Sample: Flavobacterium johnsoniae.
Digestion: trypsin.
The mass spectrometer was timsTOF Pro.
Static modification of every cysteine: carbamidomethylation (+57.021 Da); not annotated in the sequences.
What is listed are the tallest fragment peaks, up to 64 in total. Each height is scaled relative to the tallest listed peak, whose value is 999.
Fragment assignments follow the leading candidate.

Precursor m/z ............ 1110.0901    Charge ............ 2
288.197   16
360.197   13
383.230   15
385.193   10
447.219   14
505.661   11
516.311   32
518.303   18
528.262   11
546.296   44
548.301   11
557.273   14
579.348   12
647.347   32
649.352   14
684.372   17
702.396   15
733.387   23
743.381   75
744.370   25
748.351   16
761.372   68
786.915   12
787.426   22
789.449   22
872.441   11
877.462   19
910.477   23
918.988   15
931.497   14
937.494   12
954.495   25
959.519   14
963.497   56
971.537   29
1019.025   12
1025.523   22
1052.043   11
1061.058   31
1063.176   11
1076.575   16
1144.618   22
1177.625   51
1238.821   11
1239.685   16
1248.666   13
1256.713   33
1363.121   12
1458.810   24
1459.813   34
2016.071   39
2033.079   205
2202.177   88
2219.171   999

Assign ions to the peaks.
516.311 -> y4; 702.396 -> y5; 963.497 -> y8; 1076.575 -> y9; 1177.625 -> y10; 1248.666 -> y11; 1458.810 -> y13; 786.915 -> y14++; 918.988 -> y16++; 2033.079 -> y18; 383.230 -> b4; 546.296 -> b5; 647.347 -> b6; 761.372 -> b7; 971.537 -> b9; 1256.713 -> b12; 684.372 -> y5-H2O; 910.477 -> y16-NH3++; 959.519 -> y17-H2O++; 2016.071 -> y18-NH3; 1052.043 -> y19-NH3++; 743.381 -> b7-H2O; 744.370 -> b7-NH3; 954.495 -> b9-NH3; 1025.523 -> b10-NH3; 1239.685 -> b12-NH3; 518.303 -> a5; 733.387 -> a7; 2219.171 -> parent; 1459.813 -> y13 13C

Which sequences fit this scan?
{"VSPVYTNPIATISSSWLDIR": 0.99}

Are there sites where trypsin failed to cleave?
Zero.

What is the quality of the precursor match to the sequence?
The calculated m/z is 1110.0890, so the error is +1.0 ppm.